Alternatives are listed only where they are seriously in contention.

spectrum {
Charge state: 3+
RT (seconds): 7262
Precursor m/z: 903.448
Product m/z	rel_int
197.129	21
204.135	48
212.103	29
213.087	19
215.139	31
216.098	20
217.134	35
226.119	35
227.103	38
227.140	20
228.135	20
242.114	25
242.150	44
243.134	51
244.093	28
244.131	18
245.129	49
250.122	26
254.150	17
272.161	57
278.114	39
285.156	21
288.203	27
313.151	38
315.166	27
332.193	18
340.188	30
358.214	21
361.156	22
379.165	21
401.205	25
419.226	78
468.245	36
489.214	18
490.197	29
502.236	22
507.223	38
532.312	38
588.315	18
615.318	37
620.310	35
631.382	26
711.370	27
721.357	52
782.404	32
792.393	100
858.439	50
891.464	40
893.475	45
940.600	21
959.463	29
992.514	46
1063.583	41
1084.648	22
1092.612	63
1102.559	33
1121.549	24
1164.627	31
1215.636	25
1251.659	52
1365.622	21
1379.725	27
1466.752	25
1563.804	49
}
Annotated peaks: 204.135: y2; 332.193: y3; 419.226: y4; 532.312: y5; 631.382: y6; 940.600: y9; 1084.648: y11; 959.463: y18^2; 272.161: b3; 401.205: b4; 315.166: y3-NH3; 254.150: b3-H2O
Best match: SALEYNIFEGMECHGSPLVVISQGK
Posterior probability: 0.90
Monoisotopic mass: 2707.2986 Da
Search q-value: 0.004
Protein match: Amidohydrolase-related domain-containing protein (CRMP1, A0ABI7Y6J8)
Neutral mass: 2707.322 Da

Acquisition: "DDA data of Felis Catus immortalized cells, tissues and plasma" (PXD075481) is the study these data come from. The origin of the sample is Felis catus. Conditions of this sample: material: brain tissue; health: healthy. Digestion protease: trypsin. Tandem mass spectra were obtained on Q Exactive HF by means of HCD fragmentation.